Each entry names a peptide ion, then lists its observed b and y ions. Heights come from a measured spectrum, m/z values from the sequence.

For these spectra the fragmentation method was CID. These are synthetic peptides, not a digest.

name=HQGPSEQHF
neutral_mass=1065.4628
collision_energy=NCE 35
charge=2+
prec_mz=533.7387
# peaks
[166.086] 1 "y1", [254.119] 1 "b5(2+)"
[266.125] 39 "b2", [303.145] 20 "y2"
[323.146] 4 "b3", [324.143] 1 "y5(2+)"
[372.669] 4 "y6(2+)", [382.670] 3 "b7(2+)"
[401.180] 2 "y7(2+)", [431.204] 13 "y3"
[451.199] 69 "b8(2+)", [465.209] 21 "y8(2+)"
[507.231] 12 "b5", [560.246] 4 "y4"
[636.274] 21 "b6", [647.278] 4 "y5"
[744.331] 14 "y6", [764.332] 38 "b7"
[801.353] 100 "y7", [901.391] 3 "b8"
[929.411] 14 "y8"

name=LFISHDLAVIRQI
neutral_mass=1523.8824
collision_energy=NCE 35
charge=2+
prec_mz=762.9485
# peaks
[260.160] 2 "y2", [261.160] 17 "b2"
[350.229] 1 "y6(2+)", [357.184] 1 "b6(2+)"
[374.244] 4 "b3", [416.262] 55 "y3"
[461.276] 8 "b4", [529.346] 66 "y4"
[532.814] 48 "y9(2+)", [555.321] 1 "b10(2+)"
[576.330] 32 "y10(2+)", [598.335] 29 "b5"
[628.414] 58 "y5", [632.872] 58 "y11(2+)"
[633.372] 67 "b11(2+)", [697.401] 100 "b12(2+)"
[699.451] 78 "y6", [706.406] 68 "y12(2+)"
[713.362] 73 "b6", [812.535] 96 "y7"
[826.446] 32 "b7", [897.483] 43 "b8"
[927.562] 94 "y8", [996.551] 60 "b9"
[1064.621] 54 "y9", [1109.635] 49 "b10"
[1151.653] 72 "y10", [1264.737] 17 "y11"
[1265.736] 27 "b11", [1411.806] 1 "y12"

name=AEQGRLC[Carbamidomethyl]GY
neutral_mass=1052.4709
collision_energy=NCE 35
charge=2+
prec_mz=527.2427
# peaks
[182.081] 8 "y1", [201.087] 15 "b2"
[239.103] 26 "y2", [271.638] 1 "b5(2+)"
[328.180] 1 "b6(2+)", [329.146] 7 "b3"
[334.663] 1 "y5(2+)", [386.167] 1 "b4"
[399.133] 29 "y3", [408.195] 11 "b7(2+)"
[427.203] 100 "y7(2+)", [436.706] 23 "b8(2+)"
[491.724] 5 "y8(2+)", [512.217] 11 "y4"
[542.268] 16 "b5", [655.352] 37 "b6"
[668.318] 4 "y5", [725.340] 44 "y6"
[815.383] 54 "b7", [853.398] 48 "y7"
[872.404] 13 "b8", [982.441] 1 "y8"

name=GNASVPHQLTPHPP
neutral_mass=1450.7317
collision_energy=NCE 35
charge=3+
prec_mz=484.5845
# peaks
[172.072] 5 "b2", [175.595] 1 "y3(2+)"
[213.123] 2 "y2", [243.109] 5 "b3"
[274.645] 1 "y5(2+)", [330.141] 1 "b4"
[331.187] 1 "y6(2+)", [332.164] 1 "b7(2+)"
[350.182] 1 "y3", [395.216] 3 "y7(2+)"
[396.193] 1 "b8(2+)", [429.209] 7 "b5"
[447.235] 3 "y4", [452.735] 1 "b9(2+)"
[463.746] 4 "y8(2+)", [503.259] 5 "b10(2+)"
[512.272] 100 "y9(2+)", [526.262] 1 "b6"
[548.283] 2 "y5", [551.786] 1 "b11(2+)"
[561.806] 33 "y10(2+)", [605.322] 61 "y11(2+)"
[620.315] 2 "b12(2+)", [640.841] 58 "y12(2+)"
[661.367] 1 "y6", [663.321] 1 "b7"
[668.841] 1 "b13(2+)", [789.425] 1 "y7"
[791.379] 1 "b8", [926.484] 1 "y8"
[1023.537] 1 "y9"

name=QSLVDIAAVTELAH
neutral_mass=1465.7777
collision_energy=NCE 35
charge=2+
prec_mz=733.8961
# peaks
[216.098] 2 "b2", [227.114] 1 "y2"
[329.182] 8 "b3", [340.198] 5 "y3"
[428.250] 7 "b4", [469.241] 17 "y4"
[543.277] 4 "b5", [570.288] 53 "y5"
[626.351] 2 "y12(2+)", [656.361] 19 "b6"
[669.357] 31 "y6", [727.398] 1 "b7"
[740.394] 23 "y7", [798.436] 10 "b8"
[811.431] 100 "y8", [897.504] 19 "b9"
[924.515] 20 "y9", [998.552] 9 "b10"
[1039.542] 57 "y10", [1127.594] 2 "b11"
[1138.610] 22 "y11", [1240.678] 1 "b12"
[1251.694] 9 "y12", [1311.715] 5 "b13"

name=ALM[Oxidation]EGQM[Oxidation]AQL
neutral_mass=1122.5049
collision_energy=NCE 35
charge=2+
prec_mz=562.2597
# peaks
[185.128] 1 "b2", [260.160] 10 "y2"
[331.198] 8 "y3", [332.164] 14 "b3"
[461.206] 23 "b4", [478.233] 100 "y4"
[518.228] 14 "b5", [606.292] 4 "y5"
[646.286] 35 "b6", [663.313] 9 "y6"
[792.356] 16 "y7", [793.322] 33 "b7"
[864.359] 23 "b8", [939.391] 1 "y8"
[992.418] 12 "b9"

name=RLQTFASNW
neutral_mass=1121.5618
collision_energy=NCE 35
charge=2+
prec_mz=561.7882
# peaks
[205.097] 36 "y1", [250.153] 1 "b4(2+)"
[270.192] 4 "b2", [319.140] 29 "y2"
[323.687] 2 "b5(2+)", [359.206] 14 "b6(2+)"
[398.251] 28 "b3", [402.722] 3 "b7(2+)"
[406.172] 42 "y3", [477.209] 40 "y4"
[499.299] 20 "b4", [624.278] 10 "y5"
[646.367] 60 "b5", [717.404] 96 "b6"
[725.325] 16 "y6", [804.436] 52 "b7"
[853.384] 3 "y7", [918.479] 100 "b8"
[966.468] 1 "y8"

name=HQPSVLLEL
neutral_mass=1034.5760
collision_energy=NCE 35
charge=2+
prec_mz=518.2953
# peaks
[261.145] 8 "y2", [266.125] 1 "b2"
[275.143] 1 "b5(2+)", [331.685] 1 "b6(2+)"
[363.178] 1 "b3", [374.229] 6 "y3"
[388.227] 13 "b7(2+)", [450.210] 1 "b4"
[452.748] 100 "b8(2+)", [487.313] 10 "y4"
[549.278] 5 "b5", [586.381] 1 "y5"
[662.362] 12 "b6", [673.413] 1 "y6"
[770.466] 1 "y7", [775.446] 29 "b7"
[904.489] 14 "b8"

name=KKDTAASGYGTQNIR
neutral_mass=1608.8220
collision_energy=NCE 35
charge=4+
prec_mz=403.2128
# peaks
[129.102] 10 "b2(2+)", [144.605] 1 "y2(2+)"
[158.429] 4 "b4(3+)", [175.119] 28 "y1"
[182.108] 1 "b5(3+)", [186.616] 1 "b3(2+)"
[201.627] 3 "y3(2+)", [237.140] 3 "b4(2+)"
[257.197] 13 "b2", [265.656] 22 "y4(2+)"
[272.658] 40 "b5(2+)", [288.203] 20 "y2"
[308.159] 30 "b9(3+)", [308.177] 30 "b6(2+)"
[316.180] 8 "y5(2+)", [344.690] 15 "y6(2+)"
[351.693] 57 "b7(2+)", [360.849] 72 "b11(3+)"
[372.224] 9 "b3", [380.203] 9 "b8(2+)"
[403.535] 1 "b12(3+)", [426.222] 4 "y7(2+)"
[454.733] 1 "y8(2+)", [461.735] 24 "b9(2+)"
[473.272] 5 "b4", [479.244] 7 "b14(3+)"
[490.246] 100 "b10(2+)", [494.583] 4 "y14(3+)"
[530.305] 56 "y4", [533.767] 2 "y10(2+)"
[540.770] 70 "b11(2+)", [544.309] 16 "b5"
[569.286] 1 "y11(2+)", [604.799] 9 "b12(2+)"
[615.346] 4 "b6", [619.810] 1 "y12(2+)"
[631.352] 2 "y5", [661.820] 7 "b13(2+)"
[677.323] 1 "y13(2+)", [688.374] 1 "y6"
[702.378] 1 "b7", [741.371] 1 "y14(2+)"
[759.400] 1 "b8", [851.437] 1 "y7"
[979.484] 1 "b10"

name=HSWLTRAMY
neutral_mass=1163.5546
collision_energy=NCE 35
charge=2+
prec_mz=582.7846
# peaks
[182.081] 4 "y1", [225.098] 43 "b2"
[313.122] 2 "y2", [313.158] 2 "b5(2+)"
[321.157] 1 "y5(2+)", [384.159] 2 "y3"
[391.209] 9 "b6(2+)", [411.178] 14 "b3"
[426.727] 18 "b7(2+)", [492.248] 88 "b8(2+)"
[514.255] 2 "y8(2+)", [524.262] 11 "b4"
[540.260] 8 "y4", [625.309] 2 "b5"
[641.308] 24 "y5", [754.392] 45 "y6"
[781.410] 4 "b6", [852.448] 5 "b7"
[940.471] 100 "y7", [983.488] 8 "b8"
[1027.503] 53 "y8"

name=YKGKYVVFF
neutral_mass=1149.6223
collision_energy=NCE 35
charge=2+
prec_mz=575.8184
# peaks
[166.086] 3 "y1", [239.145] 1 "b4(2+)"
[292.166] 19 "b2", [313.155] 48 "y2"
[349.187] 1 "b3", [370.211] 1 "b6(2+)"
[401.729] 1 "y6(2+)", [412.223] 5 "y3"
[419.745] 3 "b7(2+)", [477.282] 6 "b4"
[493.279] 100 "b8(2+)", [494.287] 13 "y8(2+)"
[511.292] 2 "y4", [640.345] 2 "b5"
[674.355] 2 "y5", [739.414] 23 "b6"
[802.450] 2 "y6", [838.482] 71 "b7"
[859.471] 70 "y7", [985.551] 19 "b8"
[987.566] 1 "y8"

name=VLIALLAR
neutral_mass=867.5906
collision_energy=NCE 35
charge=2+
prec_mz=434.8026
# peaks
[175.119] 3 "y1", [213.160] 44 "b2"
[236.666] 1 "y4(2+)", [246.156] 13 "y2"
[272.184] 1 "y5(2+)", [326.244] 16 "b3"
[328.726] 13 "y6(2+)", [359.240] 19 "y3"
[385.268] 2 "y7(2+)", [397.281] 15 "b4"
[472.324] 21 "y4", [510.365] 14 "b5"
[543.361] 43 "y5", [623.449] 11 "b6"
[656.445] 100 "y6", [694.486] 3 "b7"
[769.529] 2 "y7"

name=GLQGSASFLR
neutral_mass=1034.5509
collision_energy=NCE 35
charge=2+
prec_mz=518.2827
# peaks
[171.113] 6 "b2", [175.119] 4 "y1"
[288.203] 7 "y2", [297.174] 1 "y5(2+)"
[299.171] 16 "b3", [340.690] 1 "y6(2+)"
[356.193] 7 "b4", [369.201] 1 "y7(2+)"
[433.230] 100 "y8(2+)", [435.271] 12 "y3"
[443.225] 9 "b5", [489.772] 1 "y9(2+)"
[514.262] 1 "b6", [522.303] 18 "y4"
[593.341] 20 "y5", [601.294] 5 "b7"
[680.373] 15 "y6", [737.394] 77 "y7"
[748.362] 3 "b8", [861.446] 5 "b9"
[865.453] 11 "y8"

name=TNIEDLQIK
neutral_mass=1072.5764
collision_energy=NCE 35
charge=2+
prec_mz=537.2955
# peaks
[147.113] 1 "y1", [216.098] 51 "b2"
[251.173] 1 "y4(2+)", [260.197] 8 "y2"
[329.182] 21 "b3", [373.208] 1 "y6(2+)"
[388.255] 11 "y3", [429.750] 13 "y7(2+)"
[458.225] 8 "b4", [486.772] 5 "y8(2+)"
[501.340] 14 "y4", [573.251] 5 "b5"
[616.366] 49 "y5", [686.336] 5 "b6"
[745.409] 100 "y6", [814.394] 5 "b7"
[858.493] 97 "y7", [927.478] 9 "b8"
[972.536] 1 "y8"